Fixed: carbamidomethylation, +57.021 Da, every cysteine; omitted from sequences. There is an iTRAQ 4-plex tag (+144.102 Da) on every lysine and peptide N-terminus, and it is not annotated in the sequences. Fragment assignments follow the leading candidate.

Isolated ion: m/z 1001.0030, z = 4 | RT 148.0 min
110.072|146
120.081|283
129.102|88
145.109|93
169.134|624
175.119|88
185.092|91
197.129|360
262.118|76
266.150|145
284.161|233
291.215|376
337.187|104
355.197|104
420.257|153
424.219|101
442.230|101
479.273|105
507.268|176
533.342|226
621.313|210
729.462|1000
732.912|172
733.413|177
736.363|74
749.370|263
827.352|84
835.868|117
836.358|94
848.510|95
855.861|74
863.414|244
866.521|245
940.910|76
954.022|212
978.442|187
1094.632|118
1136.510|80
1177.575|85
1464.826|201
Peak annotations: 110.07 (Imm-H) | 120.08 (Imm-F) | 145.11 (tag ion) | 169.13 (VP-CO internal) | 185.09 (SP internal) | 197.13 (VP internal) | 262.12 (FN internal) | 266.15 (PVS-H2O internal) | 284.16 (PVS internal) | 291.22 (y1) | 355.20 (PVSA internal) | 420.26 (y2) | 442.23 (PVSAS internal) | 479.27 (a4) | 507.27 (b4) | 533.34 (y3) | 621.31 (b5) | 729.46 (y5) | 732.91 (y12^2+) | 733.41 (y12^2+ iso1) | 749.37 (b6) | 848.51 (y6-H2O) | 863.41 (b7) | 866.52 (y6) | 978.44 (b8) | 1094.63 (y8) | 1136.51 (b10) | 1464.83 (y12)
Peptide matches:
#1 GTGFNQNN[Deamidated]GTGSENFGLGVVPVSASPSSVEVHPVLEK: 90%
PTMs: deamidation on N8 | Formula: C169[13C]6H274N46[15N]2O59 | Precursor mass error: -5.7 ppm | Explained intensity: 84% | Bonds covered: 13 of 36 | Organism: Mus musculus | Observed mass: 3999.983 Da | Residues whose order the peaks leave open: G1-F4, G9-T10, G11-S25, P26-V29, E30-V31, P33-V34

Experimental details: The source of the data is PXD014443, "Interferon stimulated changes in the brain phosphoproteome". The origin of the sample is Mus musculus. Experimental condition: material: primary astrocytes; extract: singly phosphorylated peptides; fraction: 2. For digestion, trypsin was used. Instrument: Q Exactive.